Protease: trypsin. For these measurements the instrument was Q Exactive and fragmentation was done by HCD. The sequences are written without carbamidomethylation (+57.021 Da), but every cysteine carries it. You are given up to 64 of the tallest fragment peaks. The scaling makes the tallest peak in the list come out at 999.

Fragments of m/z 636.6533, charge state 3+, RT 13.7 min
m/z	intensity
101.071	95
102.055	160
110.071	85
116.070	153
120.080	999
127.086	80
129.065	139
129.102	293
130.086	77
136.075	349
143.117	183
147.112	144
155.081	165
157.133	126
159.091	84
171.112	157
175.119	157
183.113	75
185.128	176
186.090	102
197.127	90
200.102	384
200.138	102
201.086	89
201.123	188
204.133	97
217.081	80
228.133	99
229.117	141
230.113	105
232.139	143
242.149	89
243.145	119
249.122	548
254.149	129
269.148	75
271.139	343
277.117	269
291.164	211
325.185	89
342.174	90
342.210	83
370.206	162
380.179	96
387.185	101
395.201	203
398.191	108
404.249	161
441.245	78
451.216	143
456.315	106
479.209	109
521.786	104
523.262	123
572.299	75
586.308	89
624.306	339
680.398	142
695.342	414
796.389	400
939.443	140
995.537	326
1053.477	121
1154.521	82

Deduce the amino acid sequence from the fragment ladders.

In neutral form, the 3+ precursor at m/z 636.6533 has a mass of 1906.938 Da.

Start at 19.018 (water plus a proton) and follow the y series from the C-terminus:
y1 175.119: +156.101 = R
y2 232.139: +57.020 = G
y3 395.201: +163.062 = Y
y4 523.262: +128.061 = Q
y5 624.306: +101.044 = T
y6 695.342: +71.036 = A
y7 796.389: +101.047 = T
y8 939.443: +143.054 = E(+14.02)
y9 1053.477: +114.034 = N
y10 1154.521: +101.044 = T
Subtract the last y ion from the whole peptide (MH+): 753.42 = an unresolved gap

We read the b series from the N-terminus, starting from a proton (1.007):
b(n) 129.065: +128.058 = a gap that fits Q, or A + G (order open)
b(n) 200.102: +71.037 = A
b(n) 271.139: +71.037 = A
b(n) 370.206: +99.067 = V
b(n) 441.245: +71.039 = A

Across the two ladders, b 441.245 to the complement of y 1154.521: 313.19 = an unresolved gap

These singly charged ions give only part of the sequence: {128.058}AAVA{313.19}TNE(me)TATQYGR.

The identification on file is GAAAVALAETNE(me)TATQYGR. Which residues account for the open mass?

GA weighs 128.059, for the gap of 128.058.
LAE weighs 313.164, for the gap of 313.19.
The peptide's calculated mass is 1906.938 Da.

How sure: 0.90
Fragment matches: a2 = 101.071, Imm-E = 102.055, b2 = 129.065, Imm-Y = 136.075, y1 = 175.119, b3 = 200.102, y2 = 232.139, internal AAV = 242.149, a4 = 243.145, b4 = 271.139, a5 = 342.210, b5 = 370.206, y3 = 395.201, b6 = 441.245, y4 = 523.262, y5 = 624.306, y6 = 695.342, y7 = 796.389, y8 = 939.443, y9 = 1053.477, y10 = 1154.521